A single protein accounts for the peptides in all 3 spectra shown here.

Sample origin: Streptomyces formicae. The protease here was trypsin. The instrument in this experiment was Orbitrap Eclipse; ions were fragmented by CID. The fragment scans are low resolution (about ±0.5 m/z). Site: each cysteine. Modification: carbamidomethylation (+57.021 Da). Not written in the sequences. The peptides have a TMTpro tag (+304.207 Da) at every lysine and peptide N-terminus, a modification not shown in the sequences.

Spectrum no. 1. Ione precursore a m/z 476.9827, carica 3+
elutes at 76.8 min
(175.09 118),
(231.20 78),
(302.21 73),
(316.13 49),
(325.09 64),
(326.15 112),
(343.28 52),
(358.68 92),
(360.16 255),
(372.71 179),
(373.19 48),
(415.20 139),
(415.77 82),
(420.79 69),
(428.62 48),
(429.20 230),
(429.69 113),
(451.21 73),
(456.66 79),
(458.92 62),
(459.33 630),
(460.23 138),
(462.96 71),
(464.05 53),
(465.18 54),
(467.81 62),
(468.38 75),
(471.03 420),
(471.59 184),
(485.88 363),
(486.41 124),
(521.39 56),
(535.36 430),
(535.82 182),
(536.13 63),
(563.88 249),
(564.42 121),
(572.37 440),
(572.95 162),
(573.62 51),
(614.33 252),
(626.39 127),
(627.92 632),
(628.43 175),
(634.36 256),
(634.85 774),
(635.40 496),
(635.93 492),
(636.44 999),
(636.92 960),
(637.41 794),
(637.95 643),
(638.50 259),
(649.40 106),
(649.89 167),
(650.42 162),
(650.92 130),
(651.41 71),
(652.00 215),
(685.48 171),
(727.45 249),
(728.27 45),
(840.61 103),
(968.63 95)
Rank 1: RGLLILVGQR (high)
Explained peaks: 175.09 is y1; 360.16 is y3; 459.33 is y4; 572.37 is y5; 685.48 is y6; 456.66 is y8++; 968.63 is y9; 231.20 is b1++; 316.13 is b3++; 372.71 is b4++; 429.20 is b5++; 485.88 is b6++; 535.36 is b7++; 563.88 is b8++; 627.92 is b9++; 614.33 is b3-NH3; 727.45 is b4-NH3; 471.03 is precursor-H2O+++; 460.23 is y4 isotope; 728.27 is b4-NH3 isotope

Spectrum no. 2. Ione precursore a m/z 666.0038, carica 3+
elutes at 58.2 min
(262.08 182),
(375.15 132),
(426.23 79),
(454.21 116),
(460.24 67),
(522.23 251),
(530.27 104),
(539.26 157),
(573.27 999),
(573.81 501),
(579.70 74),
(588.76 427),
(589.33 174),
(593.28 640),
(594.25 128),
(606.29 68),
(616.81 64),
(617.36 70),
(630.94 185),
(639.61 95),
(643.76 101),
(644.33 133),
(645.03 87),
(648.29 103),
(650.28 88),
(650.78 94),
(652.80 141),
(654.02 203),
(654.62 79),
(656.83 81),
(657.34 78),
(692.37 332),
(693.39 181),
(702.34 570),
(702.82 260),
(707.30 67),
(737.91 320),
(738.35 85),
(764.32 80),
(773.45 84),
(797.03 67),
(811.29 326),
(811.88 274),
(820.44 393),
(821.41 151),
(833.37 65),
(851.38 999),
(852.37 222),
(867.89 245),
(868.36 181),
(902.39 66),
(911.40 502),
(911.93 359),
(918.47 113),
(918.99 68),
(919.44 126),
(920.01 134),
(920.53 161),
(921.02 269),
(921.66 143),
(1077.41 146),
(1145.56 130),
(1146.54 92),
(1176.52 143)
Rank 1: EGDTGSPEVQVAM(ox)LSR (high)
Explained peaks: 262.08 is y2; 375.15 is y3; 522.23 is y4; 593.28 is y5; 692.37 is y6; 820.44 is y7; 919.44 is y8; 460.24 is y8++; 1145.56 is y10; 573.27 is y10++; 616.81 is y11++; 606.29 is b3; 707.30 is b4; 764.32 is b5; 851.38 is b6; 426.23 is b6++; 1077.41 is b8; 539.26 is b8++; 1176.52 is b9; 588.76 is b9++; 652.80 is b10++; 702.34 is b11++; 737.91 is b12++; 811.29 is b13++; 867.89 is b14++; 911.40 is b15++; 833.37 is b6-H2O; 530.27 is b8-H2O++; 579.70 is b9-H2O++; 643.76 is b10-H2O++; 594.25 is y5 isotope; 693.39 is y6 isotope; 821.41 is y7 isotope; 852.37 is b6 isotope; 1146.54 is y10 isotope

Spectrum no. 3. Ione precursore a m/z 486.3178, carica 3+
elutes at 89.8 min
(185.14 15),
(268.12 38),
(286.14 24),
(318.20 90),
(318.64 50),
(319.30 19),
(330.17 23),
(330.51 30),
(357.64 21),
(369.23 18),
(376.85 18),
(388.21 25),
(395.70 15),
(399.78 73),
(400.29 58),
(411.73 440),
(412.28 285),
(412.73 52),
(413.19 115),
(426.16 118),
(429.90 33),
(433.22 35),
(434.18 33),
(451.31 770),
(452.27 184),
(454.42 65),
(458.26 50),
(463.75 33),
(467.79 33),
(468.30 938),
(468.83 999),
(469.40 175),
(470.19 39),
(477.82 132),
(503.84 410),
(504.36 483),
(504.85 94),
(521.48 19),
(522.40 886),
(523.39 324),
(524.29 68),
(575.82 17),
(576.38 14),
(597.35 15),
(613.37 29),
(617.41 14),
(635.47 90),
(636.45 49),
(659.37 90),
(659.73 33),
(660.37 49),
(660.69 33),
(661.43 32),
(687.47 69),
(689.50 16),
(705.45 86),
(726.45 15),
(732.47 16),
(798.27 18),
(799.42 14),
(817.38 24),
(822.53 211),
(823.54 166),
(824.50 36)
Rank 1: LLQYLAK (high)
Explained peaks: 451.31 is y1; 522.40 is y2; 635.47 is y3; 318.20 is y3++; 399.78 is y4++; 463.75 is y5++; 659.37 is b3; 822.53 is b4; 411.73 is b4++; 468.30 is b5++; 503.84 is b6++; 452.27 is y1 isotope; 523.39 is y2 isotope; 636.45 is y3 isotope

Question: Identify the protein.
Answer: Small ribosomal subunit protein uS15 (rpsO, A0ABY3WJI7).

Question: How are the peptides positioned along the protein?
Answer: EGDTGSPEVQVAMLSR (19-34), RGLLILVGQR (54-63), LLQYLAK (66-72).

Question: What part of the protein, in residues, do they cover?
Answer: Coverage: 33 of 95 residues, 35%.